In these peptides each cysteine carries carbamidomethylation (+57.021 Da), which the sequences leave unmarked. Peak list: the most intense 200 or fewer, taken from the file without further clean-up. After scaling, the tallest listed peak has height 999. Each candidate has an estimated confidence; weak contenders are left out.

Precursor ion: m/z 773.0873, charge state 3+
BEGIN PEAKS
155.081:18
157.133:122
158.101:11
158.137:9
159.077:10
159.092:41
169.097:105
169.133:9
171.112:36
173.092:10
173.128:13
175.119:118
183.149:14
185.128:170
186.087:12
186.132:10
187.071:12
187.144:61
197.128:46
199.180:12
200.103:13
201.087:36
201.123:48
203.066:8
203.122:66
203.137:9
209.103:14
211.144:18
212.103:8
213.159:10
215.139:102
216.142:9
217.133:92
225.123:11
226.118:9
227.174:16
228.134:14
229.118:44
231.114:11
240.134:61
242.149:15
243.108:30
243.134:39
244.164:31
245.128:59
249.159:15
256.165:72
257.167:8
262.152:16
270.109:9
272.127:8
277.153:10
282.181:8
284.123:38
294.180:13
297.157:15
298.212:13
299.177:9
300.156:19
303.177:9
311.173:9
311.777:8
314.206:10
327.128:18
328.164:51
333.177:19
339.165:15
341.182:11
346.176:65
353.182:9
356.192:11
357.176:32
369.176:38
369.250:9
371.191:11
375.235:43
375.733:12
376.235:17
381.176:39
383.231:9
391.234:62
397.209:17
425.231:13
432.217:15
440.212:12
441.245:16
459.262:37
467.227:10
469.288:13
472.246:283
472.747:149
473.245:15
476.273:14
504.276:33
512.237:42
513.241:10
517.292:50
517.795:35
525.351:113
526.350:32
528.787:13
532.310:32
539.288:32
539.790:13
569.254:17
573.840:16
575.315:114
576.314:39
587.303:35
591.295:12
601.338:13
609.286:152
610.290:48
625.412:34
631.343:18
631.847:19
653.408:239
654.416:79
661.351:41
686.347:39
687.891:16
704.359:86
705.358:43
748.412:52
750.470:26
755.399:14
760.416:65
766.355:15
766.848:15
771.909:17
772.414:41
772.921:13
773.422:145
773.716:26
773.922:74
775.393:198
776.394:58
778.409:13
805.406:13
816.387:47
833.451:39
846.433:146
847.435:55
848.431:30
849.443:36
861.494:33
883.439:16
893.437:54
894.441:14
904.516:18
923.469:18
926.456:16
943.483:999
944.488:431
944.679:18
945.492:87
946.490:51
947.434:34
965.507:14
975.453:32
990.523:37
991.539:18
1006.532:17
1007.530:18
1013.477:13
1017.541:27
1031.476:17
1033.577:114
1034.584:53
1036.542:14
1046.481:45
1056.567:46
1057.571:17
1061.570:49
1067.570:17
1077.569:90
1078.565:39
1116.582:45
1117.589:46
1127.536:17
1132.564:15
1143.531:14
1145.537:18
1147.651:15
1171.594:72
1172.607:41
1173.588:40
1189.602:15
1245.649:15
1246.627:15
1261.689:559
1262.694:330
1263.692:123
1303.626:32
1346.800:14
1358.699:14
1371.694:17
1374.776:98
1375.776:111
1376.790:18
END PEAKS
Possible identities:
1) ALALRQPPGELDIPAAEAELSR, probability 0.99
PTMs: none
Formula: C101H169N29O33
Theoretical neutral mass: 2316.2438 Da
Error: -1.6 ppm
Explained intensity: 69%
Cleavages seen: 17 of 21
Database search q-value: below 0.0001
Protein match: beta-N-acetylhexosaminidase (SPO2502, Q5LQI8)
Position in protein: 305-326
Protein's organism: Ruegeria pomeroyi
Observed mass: 2316.240 Da
Stretches of unproven order: A1-L2, P7-E10
Marked peaks:
y9 943.483
b12 1261.689
y9 isotope 944.488
b12 isotope 1262.694
y9++ 472.246
b6 653.408
y7 775.393
b2 185.128
int(PPGELD) 609.286
y9++ isotope 472.747
y8 846.433
b12 2nd isotope 1263.692
a2 157.133
y1 175.119
y5 575.315
b10 1033.577
b5 525.351
b13 isotope 1375.776
int(PA) 169.097
int(EL-CO) 215.139
b13 1374.776
y9 2nd isotope 945.492
y6 704.359
b6 isotope 654.416
y11 1171.594
b3 256.165
int(PAA) 240.134
y7 isotope 776.394
y8 isotope 847.435
b10 isotope 1034.584
y9 3rd isotope 946.490
b10++ 517.292
int(LS) 201.123
int(PPGELD) isotope 610.290
y10 1056.567
int(LD) 229.118
y3 375.235
y6 isotope 705.358
int(PGELD) 512.237
int(PPGE) 381.176
int(EL) 243.134
y5 isotope 576.314
y6-H2O 686.347
int(PAAE) 369.176
int(PGE) 284.123
int(AE) 201.087
b10++ isotope 517.795
a6 625.412
y4 504.276
b5 isotope 526.350
y8 2nd isotope 848.431
int(GEL) 300.156
b12++ isotope 631.847
int(IP) 211.144
b12++ 631.343
int(PG) 155.081
b13 2nd isotope 1376.790
int(PAAEAE) 569.254
y3 isotope 376.235
y10 isotope 1057.571
int(PGEL) 397.209
y2 262.152
b11++ 573.840
y9-NH3 926.456
b13++ 687.891
y9++ 2nd isotope 473.245
int(IP-CO) 183.149
int(LS-CO) 173.128
int(LAL) 298.212
int(ALRQ) 469.288
y10++ 528.787
int(PAAEA) 440.212
int(GE) 187.071
int(EL-H2O) 225.123
int(GE-CO) 159.077
int(AE-CO) 173.092
b2 isotope 186.132
int(PGELD) isotope 513.241
int(EL-CO) isotope 216.142
int(QP) 226.118
b4 369.250
a2 isotope 158.137
int(IPA) 282.181
b3 isotope 257.167

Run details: Species listed for the study: Alteromonas macleodii and Ruegeria pomeroyi DSS-3. Conditions of this sample: strain: DSS-3; material: cells; medium: acetate. The digest was prepared with trypsin. Note that the instrument was Orbitrap Fusion.